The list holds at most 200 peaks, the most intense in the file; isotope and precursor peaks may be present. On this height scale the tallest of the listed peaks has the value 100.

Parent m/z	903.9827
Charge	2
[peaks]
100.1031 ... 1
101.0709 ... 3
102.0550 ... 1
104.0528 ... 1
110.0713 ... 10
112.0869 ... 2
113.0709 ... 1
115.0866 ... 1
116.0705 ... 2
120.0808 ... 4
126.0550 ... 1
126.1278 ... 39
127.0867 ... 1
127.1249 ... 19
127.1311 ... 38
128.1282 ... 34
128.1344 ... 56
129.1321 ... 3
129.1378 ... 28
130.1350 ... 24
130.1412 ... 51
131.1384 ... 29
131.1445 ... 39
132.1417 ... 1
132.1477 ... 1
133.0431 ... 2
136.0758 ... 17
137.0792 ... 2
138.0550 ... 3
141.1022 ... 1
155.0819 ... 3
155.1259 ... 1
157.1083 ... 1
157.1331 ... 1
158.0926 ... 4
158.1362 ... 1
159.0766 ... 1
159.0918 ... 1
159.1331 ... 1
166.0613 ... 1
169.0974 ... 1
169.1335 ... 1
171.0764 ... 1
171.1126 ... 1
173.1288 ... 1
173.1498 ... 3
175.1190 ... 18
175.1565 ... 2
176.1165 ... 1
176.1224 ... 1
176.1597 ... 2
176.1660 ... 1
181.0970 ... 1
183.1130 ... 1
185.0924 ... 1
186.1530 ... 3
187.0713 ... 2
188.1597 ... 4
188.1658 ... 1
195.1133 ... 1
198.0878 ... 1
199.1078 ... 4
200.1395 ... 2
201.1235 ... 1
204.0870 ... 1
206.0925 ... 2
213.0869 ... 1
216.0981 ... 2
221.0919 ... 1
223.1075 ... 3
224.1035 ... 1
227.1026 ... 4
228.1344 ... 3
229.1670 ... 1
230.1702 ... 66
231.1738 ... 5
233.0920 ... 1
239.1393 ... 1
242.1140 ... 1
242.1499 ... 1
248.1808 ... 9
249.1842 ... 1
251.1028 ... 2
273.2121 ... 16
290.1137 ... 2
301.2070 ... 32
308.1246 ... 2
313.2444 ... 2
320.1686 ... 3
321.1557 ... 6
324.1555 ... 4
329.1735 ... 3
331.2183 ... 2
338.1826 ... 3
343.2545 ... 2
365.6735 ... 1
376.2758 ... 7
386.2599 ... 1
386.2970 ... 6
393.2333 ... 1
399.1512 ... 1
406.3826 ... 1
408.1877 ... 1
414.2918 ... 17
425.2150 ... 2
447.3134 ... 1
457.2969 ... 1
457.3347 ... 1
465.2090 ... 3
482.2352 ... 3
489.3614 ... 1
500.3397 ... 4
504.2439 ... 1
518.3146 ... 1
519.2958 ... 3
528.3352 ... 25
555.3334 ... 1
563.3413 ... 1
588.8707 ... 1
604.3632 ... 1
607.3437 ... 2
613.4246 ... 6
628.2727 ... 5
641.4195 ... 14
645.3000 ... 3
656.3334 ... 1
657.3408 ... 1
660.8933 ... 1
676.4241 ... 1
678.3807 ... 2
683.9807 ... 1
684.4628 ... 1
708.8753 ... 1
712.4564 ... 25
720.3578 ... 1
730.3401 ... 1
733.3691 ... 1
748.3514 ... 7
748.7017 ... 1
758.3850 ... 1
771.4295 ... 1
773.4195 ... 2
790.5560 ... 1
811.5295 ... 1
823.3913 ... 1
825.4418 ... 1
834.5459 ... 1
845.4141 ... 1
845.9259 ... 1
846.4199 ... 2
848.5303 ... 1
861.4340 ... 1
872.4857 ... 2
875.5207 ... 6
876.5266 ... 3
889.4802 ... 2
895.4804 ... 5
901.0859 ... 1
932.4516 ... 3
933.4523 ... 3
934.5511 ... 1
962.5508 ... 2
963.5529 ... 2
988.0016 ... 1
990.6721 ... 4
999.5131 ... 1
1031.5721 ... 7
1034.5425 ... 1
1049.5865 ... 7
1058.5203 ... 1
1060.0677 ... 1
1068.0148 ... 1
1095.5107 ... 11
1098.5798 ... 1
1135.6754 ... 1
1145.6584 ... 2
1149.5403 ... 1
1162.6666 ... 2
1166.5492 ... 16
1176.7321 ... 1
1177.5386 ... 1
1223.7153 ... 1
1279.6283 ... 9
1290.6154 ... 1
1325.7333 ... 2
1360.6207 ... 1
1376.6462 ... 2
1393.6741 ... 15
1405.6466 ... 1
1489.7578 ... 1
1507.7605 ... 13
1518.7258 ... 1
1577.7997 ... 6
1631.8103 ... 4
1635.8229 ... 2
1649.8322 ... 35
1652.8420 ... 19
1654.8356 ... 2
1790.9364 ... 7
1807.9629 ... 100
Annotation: 230.1702 whole tag; 128.1344 reporter ion; 130.1412 reporter ion; 126.1278 reporter ion; 131.1445 reporter ion; 127.1311 reporter ion; 128.1282 reporter ion; 301.2070 b1; 131.1384 reporter ion; 129.1378 reporter ion; 712.4564 b5; 528.3352 b3; 130.1350 reporter ion; 127.1249 reporter ion; 175.1190 y1; 136.0758 Y immonium; 414.2918 b2; 1166.5492 y10; 273.2121 a1; 1393.6741 y12; 641.4195 b4; 1095.5107 y9; 1279.6283 y11; 1049.5865 b8; 1031.5721 b8-H2O; 321.1557 y2-NH3; 613.4246 a4; 386.2970 a2; 875.5207 b6; 231.1738 whole tag M+1; 628.2727 y5-NH3; 158.0926 y1-NH3; 500.3397 a3; 876.5266 b6 M+1; 465.2090 y4-NH3; 129.1321 reporter ion; 482.2352 y4; 223.1075 internal YS-CO; 228.1344 internal LN; 645.3000 y5; 338.1826 y2; 932.4516 y8; 425.2150 y3; 290.1137 internal YGS-H2O; 251.1028 internal YS; 1162.6666 b9; 1325.7333 b10; 112.0869 R-NH3 immonium; 1376.6462 y12-NH3; 308.1246 internal YGS; 962.5508 b7; 200.1395 internal LN-CO; 137.0792 Y immonium M+1; 201.1235 internal SI; 408.1877 y3-NH3; 183.1130 internal SI-H2O; 233.0920 internal YS-H2O; 684.4628 a5; 845.4141 y7; 758.3850 y6; 173.1288 internal SI-CO; 132.1477 reporter ion M+1; 132.1417 reporter ion M+1; 221.0919 internal YG; 176.1224 y1 M+1; 157.1083 y1-H2O; 934.5511 a7
Best hit: [+229.1629]-ALNLAYSSIYGSYR
Confidence in the match: confident
Mods: a TMT 6/10/11-plex tag on the N-terminus; Theoretical neutral mass: 1805.9515 Da; Intensity explained: 66%; Cleavages seen: 13 of 13; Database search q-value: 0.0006; Source protein: Cytoplasmic FMR1-interacting protein 1 (CYFIP1, Q7L576); Position in protein: 893-906; Observed mass: 1805.951 Da; Order not shown by the fragments: none

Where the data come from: Organism: Homo sapiens. Sample details: material: esophageal biopsy; multiplexed: Barrett's esophagus, paired adjacent normal and non-Barrett's control biopsies. The proteins had been digested by trypsin. Tandem mass spectra were obtained on Q Exactive HF-X. Processing: isotope clusters collapsed and converted to charge 1; other peaks left as measured.